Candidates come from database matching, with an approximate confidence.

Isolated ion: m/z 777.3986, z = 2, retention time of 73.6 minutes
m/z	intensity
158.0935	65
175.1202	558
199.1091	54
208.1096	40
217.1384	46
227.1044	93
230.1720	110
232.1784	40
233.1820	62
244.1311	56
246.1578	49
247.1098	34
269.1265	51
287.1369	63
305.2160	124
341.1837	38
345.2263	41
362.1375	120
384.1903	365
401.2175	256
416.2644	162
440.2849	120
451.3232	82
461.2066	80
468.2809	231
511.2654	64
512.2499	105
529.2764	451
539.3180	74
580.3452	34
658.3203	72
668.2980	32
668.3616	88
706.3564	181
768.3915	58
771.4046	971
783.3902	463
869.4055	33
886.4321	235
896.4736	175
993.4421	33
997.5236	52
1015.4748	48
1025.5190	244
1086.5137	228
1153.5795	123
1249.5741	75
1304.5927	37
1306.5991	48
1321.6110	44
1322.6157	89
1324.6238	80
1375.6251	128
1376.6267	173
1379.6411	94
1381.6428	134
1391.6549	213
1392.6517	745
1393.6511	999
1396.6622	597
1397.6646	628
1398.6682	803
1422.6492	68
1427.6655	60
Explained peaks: 158.0935 = y1-NH3, 175.1202 = y1, 199.1091 = int. PE-CO, 227.1044 = int. PE, 287.1369 = y2-NH3, 305.2160 = whole tag, 384.1903 = y3-NH3, 401.2175 = y3, 440.2849 = a1, 468.2809 = b1, 511.2654 = y4-H2O, 512.2499 = y4-NH3, 529.2764 = y4, 539.3180 = b2, 658.3203 = y5, 668.3616 = b3, 768.3915 = precursor-H2O++, 771.4046 = y6, 783.3902 = b4, 869.4055 = y7-NH3, 886.4321 = y7, 896.4736 = b5, 997.5236 = a6, 1015.4748 = y8, 1025.5190 = b6, 1086.5137 = y9, 1153.5795 = b7
Proposed sequence: (tmtpro)-YAEDLEQPER, 99%
Modifications: a TMTpro tag on the N-terminus
Elemental formula: C61[13C]7H105N15[15N]2O24
Theoretical neutral mass: 1552.7694 Da
Precursor mass error: +8.5 ppm
Cleavages seen: 8 of 9
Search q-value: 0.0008
Protein match: SAM and SH3 domain-containing protein 1 (Sash1, P59808)
Residues: 1113-1122
Neutral mass: 1552.783 Da
Order not fixed by the main ion series: P8-E9

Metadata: Species: Mus musculus. Experimental condition: run type: fraction series; material: hippocampus; fraction: 11. Protease: trypsin. Instrument and fragmentation method: Orbitrap Exploris 480, HCD.